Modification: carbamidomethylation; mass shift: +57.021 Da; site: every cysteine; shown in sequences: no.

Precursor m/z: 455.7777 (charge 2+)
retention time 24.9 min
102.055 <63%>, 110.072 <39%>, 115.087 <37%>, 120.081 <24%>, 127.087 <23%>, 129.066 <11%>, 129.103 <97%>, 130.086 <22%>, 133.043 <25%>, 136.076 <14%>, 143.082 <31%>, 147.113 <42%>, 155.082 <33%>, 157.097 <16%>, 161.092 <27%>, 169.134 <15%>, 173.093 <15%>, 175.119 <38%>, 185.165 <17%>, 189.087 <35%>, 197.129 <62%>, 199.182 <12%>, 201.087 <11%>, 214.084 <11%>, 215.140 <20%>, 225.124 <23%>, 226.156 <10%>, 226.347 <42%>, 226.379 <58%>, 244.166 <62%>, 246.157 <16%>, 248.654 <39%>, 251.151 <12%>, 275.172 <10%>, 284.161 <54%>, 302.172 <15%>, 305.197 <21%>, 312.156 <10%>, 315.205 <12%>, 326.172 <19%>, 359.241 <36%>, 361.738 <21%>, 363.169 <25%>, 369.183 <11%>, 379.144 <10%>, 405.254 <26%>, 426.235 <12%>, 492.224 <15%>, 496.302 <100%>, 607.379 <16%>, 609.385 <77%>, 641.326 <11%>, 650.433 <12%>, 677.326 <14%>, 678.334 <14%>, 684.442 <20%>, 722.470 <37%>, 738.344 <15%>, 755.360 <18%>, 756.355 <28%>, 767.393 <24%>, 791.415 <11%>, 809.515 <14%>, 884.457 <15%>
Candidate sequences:
#1 TSLLHIAR 99%
Modifications: none | Monoisotopic mass: 909.5396 Da | Precursor error: +1.4 ppm | Protein: DENN domain-containing protein 4C (DENND4C, Q5VZ89) | Residues: 1089-1096 | Taxon: Homo sapiens | Measured neutral mass: 909.541 Da
Annotated peaks: [(175.119, "y1"), (246.157, "y2"), (359.241, "y3"), (496.302, "y4"), (248.654, "y4++"), (609.385, "y5"), (305.197, "y5++"), (722.470, "y6"), (361.738, "y6++"), (405.254, "y7++"), (189.087, "b2"), (302.172, "b3"), (284.161, "b3-H2O"), (161.092, "a2"), (110.072, "Imm-H")]

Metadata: Species of origin: Homo sapiens. Conditions of this sample: strain: MCF7; material: cells; extract: pan-14-3-3 immunoprecipitation. The digest was prepared with trypsin. Which instrument and fragmentation? Orbitrap Exploris 480 and HCD.